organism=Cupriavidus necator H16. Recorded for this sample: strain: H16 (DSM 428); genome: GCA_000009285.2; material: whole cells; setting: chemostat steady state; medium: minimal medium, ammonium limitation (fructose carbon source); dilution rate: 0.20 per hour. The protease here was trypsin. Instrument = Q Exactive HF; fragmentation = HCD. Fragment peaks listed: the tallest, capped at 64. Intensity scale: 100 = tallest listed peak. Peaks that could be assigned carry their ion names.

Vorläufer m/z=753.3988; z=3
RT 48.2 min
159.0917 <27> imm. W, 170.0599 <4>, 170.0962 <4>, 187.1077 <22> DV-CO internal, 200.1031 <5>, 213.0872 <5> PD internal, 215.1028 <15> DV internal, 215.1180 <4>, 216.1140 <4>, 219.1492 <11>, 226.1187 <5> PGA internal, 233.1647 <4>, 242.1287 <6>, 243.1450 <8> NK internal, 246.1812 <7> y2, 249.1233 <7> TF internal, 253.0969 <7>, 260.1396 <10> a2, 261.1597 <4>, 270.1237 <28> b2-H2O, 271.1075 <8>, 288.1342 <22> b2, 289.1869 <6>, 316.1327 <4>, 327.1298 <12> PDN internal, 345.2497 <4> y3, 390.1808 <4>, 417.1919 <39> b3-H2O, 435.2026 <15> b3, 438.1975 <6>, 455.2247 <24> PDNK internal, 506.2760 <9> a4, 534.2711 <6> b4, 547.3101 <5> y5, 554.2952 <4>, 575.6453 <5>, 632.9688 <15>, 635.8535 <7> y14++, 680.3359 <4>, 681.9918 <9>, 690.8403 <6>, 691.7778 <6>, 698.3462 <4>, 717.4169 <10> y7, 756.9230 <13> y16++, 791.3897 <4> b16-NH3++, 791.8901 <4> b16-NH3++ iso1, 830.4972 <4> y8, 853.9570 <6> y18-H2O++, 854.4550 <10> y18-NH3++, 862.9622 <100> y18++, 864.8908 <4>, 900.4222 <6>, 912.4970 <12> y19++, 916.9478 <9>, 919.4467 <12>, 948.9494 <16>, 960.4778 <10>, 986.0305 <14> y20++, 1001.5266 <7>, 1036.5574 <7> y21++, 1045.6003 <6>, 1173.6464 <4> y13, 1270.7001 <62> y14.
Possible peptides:
- WTFVPDNKPGAGGTIGISDVVK 0.99
Mods: none
Chemical formula: C103H160N26O31
Calculated mass: 2257.1743 Da
Precursor mass error: +0.1 ppm
Explained intensity: 72%
From protein: Probable extra-cytoplasmic solute receptor (H16_B2439, Q0JYF3)
Measured neutral mass: 2257.175 Da
Order not fixed by the main ion series: P5-D6, N7-K8, G10-T14, G16-I17, S18-D19, V21-K22